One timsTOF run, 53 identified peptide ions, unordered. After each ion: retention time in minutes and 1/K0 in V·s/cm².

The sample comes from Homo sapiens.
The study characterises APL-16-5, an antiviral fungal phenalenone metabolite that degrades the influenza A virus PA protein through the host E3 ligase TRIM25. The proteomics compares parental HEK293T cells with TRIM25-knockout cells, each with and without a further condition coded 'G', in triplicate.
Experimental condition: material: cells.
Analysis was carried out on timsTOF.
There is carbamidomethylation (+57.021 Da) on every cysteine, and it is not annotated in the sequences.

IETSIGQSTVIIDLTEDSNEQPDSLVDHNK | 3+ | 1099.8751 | 69.7 min | 1.131
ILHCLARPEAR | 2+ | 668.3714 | 13.4 min | 0.986
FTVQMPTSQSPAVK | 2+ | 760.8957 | 44.4 min | 1.031
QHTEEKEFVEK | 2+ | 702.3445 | 7.7 min | 0.994
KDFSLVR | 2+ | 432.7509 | 21.1 min | 0.802
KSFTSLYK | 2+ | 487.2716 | 20.2 min | 0.837
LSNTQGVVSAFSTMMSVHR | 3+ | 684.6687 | 68.6 min | 0.935
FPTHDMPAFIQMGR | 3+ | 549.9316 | 58.1 min | 0.797
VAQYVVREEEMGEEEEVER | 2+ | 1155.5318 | 34.1 min | 1.264
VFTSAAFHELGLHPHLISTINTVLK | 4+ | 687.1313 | 69.2 min | 0.967
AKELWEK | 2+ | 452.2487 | 15.9 min | 0.805
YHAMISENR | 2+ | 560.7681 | 11.4 min | 0.884
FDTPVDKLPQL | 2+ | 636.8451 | 64.7 min | 0.964
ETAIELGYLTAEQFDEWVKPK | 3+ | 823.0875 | 86.2 min | 1.055
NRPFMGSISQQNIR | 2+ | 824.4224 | 30.7 min | 1.066
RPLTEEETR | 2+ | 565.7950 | 7.6 min | 0.889
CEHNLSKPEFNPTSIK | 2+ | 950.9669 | 27.9 min | 1.147
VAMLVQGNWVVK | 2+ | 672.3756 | 60.5 min | 0.967
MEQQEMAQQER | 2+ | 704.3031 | 9.5 min | 0.968
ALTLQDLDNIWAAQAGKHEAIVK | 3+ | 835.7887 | 73.2 min | 1.029
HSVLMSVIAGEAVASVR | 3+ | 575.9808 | 65.3 min | 0.927
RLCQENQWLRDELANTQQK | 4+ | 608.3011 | 40.5 min | 0.860
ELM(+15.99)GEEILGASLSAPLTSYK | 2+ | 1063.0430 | 75.5 min | 1.239
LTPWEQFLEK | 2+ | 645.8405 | 73.9 min | 0.946
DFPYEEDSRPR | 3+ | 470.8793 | 25.4 min | 0.783
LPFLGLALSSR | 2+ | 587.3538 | 77.8 min | 0.926
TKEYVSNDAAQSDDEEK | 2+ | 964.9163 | 8.2 min | 1.127
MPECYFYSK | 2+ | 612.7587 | 36.4 min | 0.940
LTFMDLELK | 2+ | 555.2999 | 73.4 min | 0.917
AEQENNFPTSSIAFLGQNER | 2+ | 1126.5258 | 63.0 min | 1.243
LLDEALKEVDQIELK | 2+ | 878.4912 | 69.0 min | 1.200
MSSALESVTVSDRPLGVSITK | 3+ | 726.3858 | 56.0 min | 0.910
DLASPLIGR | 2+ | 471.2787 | 45.2 min | 0.815
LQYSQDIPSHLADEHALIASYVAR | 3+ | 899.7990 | 62.4 min | 1.022
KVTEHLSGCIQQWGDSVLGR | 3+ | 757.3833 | 52.7 min | 0.935
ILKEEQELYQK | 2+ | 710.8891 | 21.4 min | 1.028
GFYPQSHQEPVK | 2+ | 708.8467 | 17.6 min | 1.005
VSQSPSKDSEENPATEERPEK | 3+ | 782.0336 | 7.9 min | 0.990
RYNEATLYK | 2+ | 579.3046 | 13.7 min | 0.917
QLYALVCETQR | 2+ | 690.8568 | 42.0 min | 0.991
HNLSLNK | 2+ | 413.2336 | 8.4 min | 0.770
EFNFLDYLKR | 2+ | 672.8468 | 73.9 min | 0.992
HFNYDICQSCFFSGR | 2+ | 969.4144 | 53.5 min | 1.136
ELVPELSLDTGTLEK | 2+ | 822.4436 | 67.6 min | 1.088
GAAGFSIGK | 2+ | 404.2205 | 25.2 min | 0.760
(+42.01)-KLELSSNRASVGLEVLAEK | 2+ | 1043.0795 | 79.1 min | 1.262
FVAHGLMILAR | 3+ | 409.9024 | 51.7 min | 0.766
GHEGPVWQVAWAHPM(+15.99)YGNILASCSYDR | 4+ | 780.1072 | 66.9 min | 1.009
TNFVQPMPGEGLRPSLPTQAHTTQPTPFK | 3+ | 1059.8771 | 54.7 min | 1.089
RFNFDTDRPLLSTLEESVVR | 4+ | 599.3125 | 72.7 min | 0.894
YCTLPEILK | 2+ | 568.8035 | 54.3 min | 0.901
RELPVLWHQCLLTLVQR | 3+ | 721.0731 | 69.7 min | 0.885
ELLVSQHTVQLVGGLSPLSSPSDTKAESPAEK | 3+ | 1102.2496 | 62.2 min | 1.279